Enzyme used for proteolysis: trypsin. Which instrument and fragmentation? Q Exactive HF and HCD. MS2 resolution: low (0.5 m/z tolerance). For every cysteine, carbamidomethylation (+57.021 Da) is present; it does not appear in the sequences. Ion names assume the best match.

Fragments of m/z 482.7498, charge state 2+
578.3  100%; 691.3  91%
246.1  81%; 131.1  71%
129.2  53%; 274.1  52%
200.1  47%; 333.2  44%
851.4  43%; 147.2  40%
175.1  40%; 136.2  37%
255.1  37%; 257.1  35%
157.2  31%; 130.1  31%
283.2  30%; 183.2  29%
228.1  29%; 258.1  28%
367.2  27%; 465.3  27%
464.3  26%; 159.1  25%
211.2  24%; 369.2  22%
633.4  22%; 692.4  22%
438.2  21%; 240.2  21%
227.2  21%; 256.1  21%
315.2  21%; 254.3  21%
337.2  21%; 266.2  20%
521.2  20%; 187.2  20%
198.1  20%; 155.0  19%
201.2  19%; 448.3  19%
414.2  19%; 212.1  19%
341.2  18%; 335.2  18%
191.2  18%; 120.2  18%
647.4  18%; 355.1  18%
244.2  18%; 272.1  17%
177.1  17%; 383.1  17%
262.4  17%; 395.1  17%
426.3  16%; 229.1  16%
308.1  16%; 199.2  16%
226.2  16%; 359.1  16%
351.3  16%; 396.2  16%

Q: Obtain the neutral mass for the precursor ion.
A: From (m/z − 1.00728) × 2 we get 963.485 Da.

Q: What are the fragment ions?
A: y1 +K (147.2) | y3 +SV (333.2) | y4 +M (464.3) | y5 +G (521.2) | y6 +G (578.3) | y7 +I (691.3) | y8 +C (851.4) | b2 +LC (274.1) | y3-H2O (315.2) | b3-H2O (369.2) | a3 (359.1) | y2 or a2 (246.1) | y8^2 or b4-H2O (426.3) | y7 M+1 (692.4)

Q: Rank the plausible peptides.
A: LCIGGMSVK
Certainty: 0.99

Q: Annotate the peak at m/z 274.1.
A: m/z 274.1 = b2; the first 2 residues (LC), charge 1+.